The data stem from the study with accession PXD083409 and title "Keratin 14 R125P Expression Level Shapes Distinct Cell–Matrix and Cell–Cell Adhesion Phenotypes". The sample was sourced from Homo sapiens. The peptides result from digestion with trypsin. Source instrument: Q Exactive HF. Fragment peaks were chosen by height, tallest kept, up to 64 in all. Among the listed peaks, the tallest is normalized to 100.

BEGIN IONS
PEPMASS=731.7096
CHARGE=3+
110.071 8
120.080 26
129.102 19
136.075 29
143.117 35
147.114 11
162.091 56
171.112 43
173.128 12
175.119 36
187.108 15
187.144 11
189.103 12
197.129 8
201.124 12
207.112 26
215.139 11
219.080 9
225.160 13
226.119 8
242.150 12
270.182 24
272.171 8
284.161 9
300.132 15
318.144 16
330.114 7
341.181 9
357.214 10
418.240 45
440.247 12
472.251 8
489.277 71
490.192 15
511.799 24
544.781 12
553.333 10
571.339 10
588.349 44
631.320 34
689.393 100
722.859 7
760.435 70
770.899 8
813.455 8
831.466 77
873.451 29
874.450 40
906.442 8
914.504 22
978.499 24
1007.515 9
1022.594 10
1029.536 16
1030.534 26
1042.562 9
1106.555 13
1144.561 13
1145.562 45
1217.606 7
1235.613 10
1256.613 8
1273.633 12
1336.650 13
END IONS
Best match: GLVSTLQSATEQM(+15.99)AATVAGSVR
Est. probability: 99%
Monoisotopic mass: 2192.1107 Da
Cleavages seen: 15 of 21
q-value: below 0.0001
Species: Homo sapiens
Observed mass: 2192.107 Da
Ions assigned: y(1) (175.119); y(4) (418.240); y(5) (489.277); y(6) (588.349); y(7) (689.393); y(8) (760.435); y(9) (831.466); y(10) (978.499); y(11) (1106.555); y(12) (1235.613); y(13) (1336.650); b(2) (171.112); b(3) (270.182); b(4) (357.214); b(6) (571.339); y(5)-NH3 (472.251); y(9)-H2O (813.455); y(10)-CH4SO (914.504); y(11)-CH4SO (1042.562); y(11)-H2O++ (544.781); y(12)-H2O (1217.606); b(5)-H2O (440.247); b(6)-H2O (553.333); a(2) (143.117); TV-CO internal (173.128); VS internal (187.108); TL-CO internal (187.144); TL-H2O internal (197.129); TV internal (201.124); TL internal (215.139); M(+15.99)A internal (219.080); LQ internal (242.150)